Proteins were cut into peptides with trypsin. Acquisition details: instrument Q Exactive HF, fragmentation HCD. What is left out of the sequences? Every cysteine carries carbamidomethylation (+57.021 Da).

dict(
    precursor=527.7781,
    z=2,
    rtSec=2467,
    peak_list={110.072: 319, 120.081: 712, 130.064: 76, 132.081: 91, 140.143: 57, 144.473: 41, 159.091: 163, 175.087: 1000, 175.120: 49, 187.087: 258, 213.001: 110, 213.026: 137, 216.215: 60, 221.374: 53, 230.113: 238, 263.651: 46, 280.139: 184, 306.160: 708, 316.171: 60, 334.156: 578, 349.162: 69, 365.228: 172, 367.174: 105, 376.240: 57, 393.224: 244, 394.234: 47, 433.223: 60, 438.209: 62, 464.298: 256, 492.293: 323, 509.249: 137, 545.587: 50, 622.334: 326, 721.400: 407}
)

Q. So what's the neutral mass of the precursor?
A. In daltons, 1053.542, from (m/z − 1.00728) × 2.

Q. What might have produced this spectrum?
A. FWVLAAHPN 99%

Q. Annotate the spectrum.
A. H immonium at 110.072 | F immonium at 120.081 | W immonium at 159.091 | y2 at 230.113 | internal AAH at 280.139 | a2 at 306.160 | b2 at 334.156 | y3-H2O at 349.162 | y3 at 367.174 | internal LAAH at 393.224 | b3 at 433.223 | y4 at 438.209 | y5 at 509.249 | y6 at 622.334 | y7 at 721.400

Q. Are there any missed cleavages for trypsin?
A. Missed sites: 0.

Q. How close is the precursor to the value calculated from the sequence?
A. Calc. m/z 527.7771, error +1.9 ppm.